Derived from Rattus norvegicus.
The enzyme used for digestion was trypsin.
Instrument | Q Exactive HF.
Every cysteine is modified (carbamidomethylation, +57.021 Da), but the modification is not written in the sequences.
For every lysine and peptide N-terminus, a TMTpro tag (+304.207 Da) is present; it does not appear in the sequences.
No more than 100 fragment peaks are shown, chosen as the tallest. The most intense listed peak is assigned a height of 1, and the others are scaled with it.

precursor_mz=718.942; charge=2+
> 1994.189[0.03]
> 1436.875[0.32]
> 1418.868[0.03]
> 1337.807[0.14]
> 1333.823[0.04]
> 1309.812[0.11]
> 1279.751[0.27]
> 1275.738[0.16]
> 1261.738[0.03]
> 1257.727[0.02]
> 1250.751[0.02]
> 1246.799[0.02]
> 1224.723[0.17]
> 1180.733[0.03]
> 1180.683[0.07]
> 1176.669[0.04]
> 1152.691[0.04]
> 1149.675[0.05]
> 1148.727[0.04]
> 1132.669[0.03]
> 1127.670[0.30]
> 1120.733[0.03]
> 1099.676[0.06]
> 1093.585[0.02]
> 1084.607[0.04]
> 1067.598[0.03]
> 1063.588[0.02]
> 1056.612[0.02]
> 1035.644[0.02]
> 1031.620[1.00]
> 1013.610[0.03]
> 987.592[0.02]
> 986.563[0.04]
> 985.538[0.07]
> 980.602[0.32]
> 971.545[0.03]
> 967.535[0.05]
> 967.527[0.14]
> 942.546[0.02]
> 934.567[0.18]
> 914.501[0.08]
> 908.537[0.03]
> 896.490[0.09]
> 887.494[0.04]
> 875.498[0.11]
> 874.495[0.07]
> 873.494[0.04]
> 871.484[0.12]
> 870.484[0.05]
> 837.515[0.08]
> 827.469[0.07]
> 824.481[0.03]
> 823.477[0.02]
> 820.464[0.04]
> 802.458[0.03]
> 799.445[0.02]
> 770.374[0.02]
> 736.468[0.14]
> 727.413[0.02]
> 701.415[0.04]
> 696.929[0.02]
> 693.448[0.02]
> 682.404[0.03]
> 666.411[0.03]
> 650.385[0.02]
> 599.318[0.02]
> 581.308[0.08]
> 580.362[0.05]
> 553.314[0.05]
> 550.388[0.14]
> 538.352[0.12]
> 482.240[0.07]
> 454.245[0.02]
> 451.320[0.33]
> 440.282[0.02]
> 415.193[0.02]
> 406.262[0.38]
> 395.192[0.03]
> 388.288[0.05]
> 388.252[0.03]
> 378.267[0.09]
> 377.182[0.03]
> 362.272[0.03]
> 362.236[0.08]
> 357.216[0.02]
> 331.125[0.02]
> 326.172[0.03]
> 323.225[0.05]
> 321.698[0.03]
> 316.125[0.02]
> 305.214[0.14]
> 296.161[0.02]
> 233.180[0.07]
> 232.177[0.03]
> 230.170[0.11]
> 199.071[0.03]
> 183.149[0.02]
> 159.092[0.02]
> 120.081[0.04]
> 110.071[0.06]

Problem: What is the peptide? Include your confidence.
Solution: {"TPPTWVK": 0.99}

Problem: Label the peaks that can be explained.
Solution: y1 at 451.32; y2 at 550.39; y3 at 736.47; y4 at 837.52; y5 at 934.57; y6 at 1031.62; b1 at 406.26; b4 at 701.42; b5 at 887.49; b6 at 986.56; y6-H2O at 1013.61; a1 at 378.27; parent at 1436.88; internal PPT at 296.16; internal PPTW at 482.24; internal PPTWV at 581.31; Imm-W at 159.09; whole tag at 305.21

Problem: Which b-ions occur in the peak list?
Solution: b1, b4, b5 and b6.

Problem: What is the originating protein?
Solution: (Lyso)-N-acylphosphatidylethanolamine lipase (Abhd4, A0A8I6ADA8), residues 222 to 228.

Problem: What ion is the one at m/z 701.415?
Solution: m/z 701.415 is labelled b4, which refers to the first 4 residues (TPPT), charge 1+.